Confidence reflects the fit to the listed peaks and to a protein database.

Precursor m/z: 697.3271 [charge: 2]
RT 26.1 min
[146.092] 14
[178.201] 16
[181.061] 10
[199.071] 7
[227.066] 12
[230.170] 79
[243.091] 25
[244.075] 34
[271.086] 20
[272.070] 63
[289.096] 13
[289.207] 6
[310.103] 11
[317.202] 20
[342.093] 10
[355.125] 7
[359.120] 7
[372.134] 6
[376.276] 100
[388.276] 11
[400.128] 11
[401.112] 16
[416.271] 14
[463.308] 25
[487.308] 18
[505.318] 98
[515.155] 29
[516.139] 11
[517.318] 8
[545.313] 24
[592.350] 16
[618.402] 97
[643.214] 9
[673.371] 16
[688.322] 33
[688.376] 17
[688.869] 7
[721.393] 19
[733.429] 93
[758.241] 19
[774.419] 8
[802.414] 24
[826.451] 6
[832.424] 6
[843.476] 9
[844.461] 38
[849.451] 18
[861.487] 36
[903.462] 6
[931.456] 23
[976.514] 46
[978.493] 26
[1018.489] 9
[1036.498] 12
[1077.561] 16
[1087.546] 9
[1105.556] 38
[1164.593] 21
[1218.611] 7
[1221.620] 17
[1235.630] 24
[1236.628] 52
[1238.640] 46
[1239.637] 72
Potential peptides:
  QC[+57.0215]EDQDLEK[+229.1629] (confidence 99%)
PTMs: carbamidomethylation on C2 and a TMT 6/10/11-plex tag on K9
Calculated mass: 1392.6394 Da
Matched intensity: 55%
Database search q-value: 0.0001
Protein match: Complement component C7 (C7, D3YXF5)
Species: Mus musculus
Order not fixed by the main ion series: Q1-C2
Peak identities:
[146.092] 14 <unknown>
[178.201] 16 <unknown>
[181.061] 10 <unknown>
[199.071] 7 <unknown>
[227.066] 12 <unknown>
[230.170] 79 <whole tag>
[243.091] 25 <unknown>
[244.075] 34 <unknown>
[271.086] 20 <b2-H2O>
[272.070] 63 <b2-NH3>
[289.096] 13 <b2>
[289.207] 6 <unknown>
[310.103] 11 <unknown>
[317.202] 20 <unknown>
[342.093] 10 <unknown>
[355.125] 7 <unknown>
[359.120] 7 <internal-DQD>
[372.134] 6 <unknown>
[376.276] 100 <y1>
[388.276] 11 <unknown>
[400.128] 11 <b3-H2O>
[401.112] 16 <b3-NH3>
[416.271] 14 <unknown>
[463.308] 25 <unknown>
[487.308] 18 <y2-H2O>
[505.318] 98 <y2>
[515.155] 29 <b4-H2O>
[516.139] 11 <b4-NH3>
[517.318] 8 <unknown>
[545.313] 24 <unknown>
[592.350] 16 <unknown>
[618.402] 97 <y3>
[643.214] 9 <b5-H2O>
[673.371] 16 <unknown>
[688.322] 33 <precursor-H2O++>
[688.376] 17 <unknown>
[688.869] 7 <unknown>
[721.393] 19 <unknown>
[733.429] 93 <y4>
[758.241] 19 <b6-H2O>
[774.419] 8 <unknown>
[802.414] 24 <unknown>
[826.451] 6 <unknown>
[832.424] 6 <unknown>
[843.476] 9 <y5-H2O>
[844.461] 38 <y5-NH3>
[849.451] 18 <unknown>
[861.487] 36 <y5>
[903.462] 6 <unknown>
[931.456] 23 <unknown>
[976.514] 46 <y6>
[978.493] 26 <unknown>
[1018.489] 9 <unknown>
[1036.498] 12 <unknown>
[1077.561] 16 <unknown>
[1087.546] 9 <y7-H2O>
[1105.556] 38 <y7>
[1164.593] 21 <unknown>
[1218.611] 7 <unknown>
[1221.620] 17 <unknown>
[1235.630] 24 <unknown>
[1236.628] 52 <unknown>
[1238.640] 46 <unknown>
[1239.637] 72 <unknown>

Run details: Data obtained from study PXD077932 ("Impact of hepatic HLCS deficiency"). Source species: Mus musculus. Conditions of this sample: run type: fraction series; material: liver; genotype: Hlcs floxed; time: 24 h fasted; tmt mix: eGFP-injected control and iCre-injected Hlcs liver knockout; fraction: 10. The proteins were cleaved with trypsin. Precursors were fragmented using HCD; instrument: Orbitrap Fusion Lumos.